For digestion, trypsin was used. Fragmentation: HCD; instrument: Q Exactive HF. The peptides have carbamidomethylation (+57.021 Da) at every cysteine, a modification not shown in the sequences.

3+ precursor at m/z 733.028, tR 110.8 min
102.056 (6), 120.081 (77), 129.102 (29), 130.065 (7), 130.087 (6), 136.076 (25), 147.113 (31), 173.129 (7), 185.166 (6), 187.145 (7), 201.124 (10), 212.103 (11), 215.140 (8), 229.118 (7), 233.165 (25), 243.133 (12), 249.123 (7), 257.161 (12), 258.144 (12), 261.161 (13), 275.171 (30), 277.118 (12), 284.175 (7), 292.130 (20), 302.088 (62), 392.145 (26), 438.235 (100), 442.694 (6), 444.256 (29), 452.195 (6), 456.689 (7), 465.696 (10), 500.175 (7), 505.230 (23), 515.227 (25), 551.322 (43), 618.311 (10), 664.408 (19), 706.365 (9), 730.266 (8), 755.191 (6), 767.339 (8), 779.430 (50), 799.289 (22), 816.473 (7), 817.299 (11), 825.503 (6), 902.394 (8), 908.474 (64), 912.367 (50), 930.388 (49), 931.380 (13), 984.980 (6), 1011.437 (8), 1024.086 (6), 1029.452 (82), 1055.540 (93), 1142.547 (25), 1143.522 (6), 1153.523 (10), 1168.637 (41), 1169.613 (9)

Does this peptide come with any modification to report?
No reportable modification.

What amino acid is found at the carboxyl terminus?
Lysine, written K.

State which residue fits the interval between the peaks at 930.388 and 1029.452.
The observed gap, 99.064, agrees with the residue mass of valine (V), 99.068.

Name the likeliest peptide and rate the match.
#1 MCHAETSLVLFEDLIYQK (0.99)

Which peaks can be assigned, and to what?
438.235 y3 | 1055.540 y8 | 1029.452 b9 | 120.081 F immonium | 908.474 y7 | 779.430 y6 | 912.367 b8-H2O | 930.388 b8 | 551.322 y4 | 1168.637 y9 | 147.113 y1 | 275.171 y2 | 129.102 y1-H2O | 392.145 FED internal | 515.227 b9 2+ | 1142.547 b10 | 233.165 LF-CO internal | 136.076 Y immonium | 505.230 LFED internal | 799.289 b7-H2O | 292.130 YQ internal | 664.408 y5 | 261.161 LF internal | 257.161 y2-H2O | 258.144 y2-NH3 | 277.118 FE internal | 817.299 b7 | 465.696 b8 2+ | 201.124 SL internal | 767.339 b13 2+ | 1011.437 b9-H2O | 730.266 b6 | 456.689 b8-H2O 2+ | 249.123 FE-CO internal | 229.118 DL internal | 173.129 SL-CO internal | 500.175 b4 | 130.087 y1-NH3 | 102.056 E immonium

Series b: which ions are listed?
b4, b6, b7, b8, b9, b10 and b13.

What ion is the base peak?
The peak at m/z 438.235 is assigned to y3, which represents the last 3 residues (YQK), charge 1+.

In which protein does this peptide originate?
GTD-binding domain-containing protein (MYOB12, F4KDE6), residues 80 to 97 (other genes whose proteins hold it: 3).